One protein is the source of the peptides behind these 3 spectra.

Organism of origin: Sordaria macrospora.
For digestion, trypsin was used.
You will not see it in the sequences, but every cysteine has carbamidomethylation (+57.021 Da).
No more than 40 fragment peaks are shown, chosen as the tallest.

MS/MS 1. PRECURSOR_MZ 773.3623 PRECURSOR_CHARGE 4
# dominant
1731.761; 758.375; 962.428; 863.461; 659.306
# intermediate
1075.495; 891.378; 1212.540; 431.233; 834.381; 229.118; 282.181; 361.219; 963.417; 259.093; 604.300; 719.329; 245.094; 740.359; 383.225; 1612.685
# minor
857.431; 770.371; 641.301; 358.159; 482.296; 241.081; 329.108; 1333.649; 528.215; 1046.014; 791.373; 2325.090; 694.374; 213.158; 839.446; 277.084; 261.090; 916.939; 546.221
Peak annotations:
y3 +SVR 361.219
y5 +QD 604.300
y6 +D 719.329
y8 +GD 891.378
y9 +A 962.428
y10 +L 1075.495
y11 +H 1212.540
y15 1731.761
b2 +EM[+15.9949] 277.084
b5 +PTA 546.221
b6 +I 659.306
b7 +V 758.375
b8 +V 857.431
b5-H2O 528.215
b6-H2O 641.301
b7-CH4SO 694.374
b7-H2O 740.359
internal IV 213.158
internal VE 229.118
internal EE-H2O 241.081
internal M[+15.9949]P 245.094
internal EE 259.093
internal EM 261.090
internal VEE 358.159
internal PTAI 383.225
internal PTAIV 482.296
Proposed peptide: EM[+15.9949]PTAIVVEEMIPM[+15.9949]FQHLAGDDQDSVR (prob. 85%); EM[+15.9949]PTAIVVEEM[+15.9949]IPMFQHLAGDDQDSVR (prob. 10%)
The doubt is over which residue is modified.

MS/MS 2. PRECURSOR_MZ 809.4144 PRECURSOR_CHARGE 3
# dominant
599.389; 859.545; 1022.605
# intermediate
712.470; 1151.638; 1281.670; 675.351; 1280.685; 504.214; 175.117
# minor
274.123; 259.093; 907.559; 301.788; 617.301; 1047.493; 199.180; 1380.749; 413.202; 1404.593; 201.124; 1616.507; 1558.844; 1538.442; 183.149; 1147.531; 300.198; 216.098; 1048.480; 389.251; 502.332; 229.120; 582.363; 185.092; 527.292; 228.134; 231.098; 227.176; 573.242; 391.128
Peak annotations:
y1 +R 175.117
y3 +TI 389.251
y4 +L 502.332
y5 +P 599.389
y5++ 300.198
y6 +I 712.470
y7 +F 859.545
y8 +Y 1022.605
y9 +E 1151.638
y10 +E 1280.685
b2 +IC 274.123
b4 +TE 504.214
b5 +L 617.301
b9 1047.493
y5-NH3 582.363
internal LS 201.124
internal SQ 216.098
internal QV 228.134
internal VE 229.120
internal TE 231.098
internal EE 259.093
internal CTE 391.128
Proposed peptide: ICTELSSQQVEEYFIPLTIR (prob. 99%)

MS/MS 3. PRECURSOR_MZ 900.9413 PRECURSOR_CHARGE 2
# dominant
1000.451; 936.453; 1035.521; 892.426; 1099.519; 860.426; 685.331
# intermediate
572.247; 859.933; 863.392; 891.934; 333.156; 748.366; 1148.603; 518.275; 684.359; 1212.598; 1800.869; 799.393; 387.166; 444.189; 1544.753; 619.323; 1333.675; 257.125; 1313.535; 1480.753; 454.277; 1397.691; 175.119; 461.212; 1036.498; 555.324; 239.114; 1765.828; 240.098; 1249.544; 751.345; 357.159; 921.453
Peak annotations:
y1 +R 175.119
y4 +PM[+15.9949]V 518.275
y5 +T 619.323
y6 +E 748.366
y7 +D 863.392
y8 +H 1000.451
y9 +V 1099.519
y10 +L 1212.598
y12 +GQ 1397.691
y13 +F 1544.753
b2 +QQ 257.125
b4 +FG 461.212
y4-CH4SO 454.277
y5-CH4SO 555.324
y7-CH4SO 799.393
y8-CH4SO 936.453
y9-CH4SO 1035.521
y10-CH4SO 1148.603
y13-CH4SO 1480.753
b2-H2O 239.114
b2-NH3 240.098
b3-NH3 387.166
b4-NH3 444.189
b5-NH3 572.247
b6-NH3 685.331
b8-NH3 921.453
prec-H2O++ 891.934
prec-NH3++ 892.426
prec 1800.869
internal QFG 333.156
Proposed peptide: QQFGQLVHDETPM[+15.9949]VR (prob. 99%)

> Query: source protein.
Protein phosphatase PP2A regulatory subunit A (SMACR_01919, A0A8S8ZHQ9).

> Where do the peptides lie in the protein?
ICTELSSQQVEEYFIPLTIR (116-135), QQFGQLVHDETPMVR (169-183), EMPTAIVVEEMIPMFQHLAGDDQDSVR (196-222).

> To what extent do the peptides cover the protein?
Of 635 residues, they cover 62 (10%).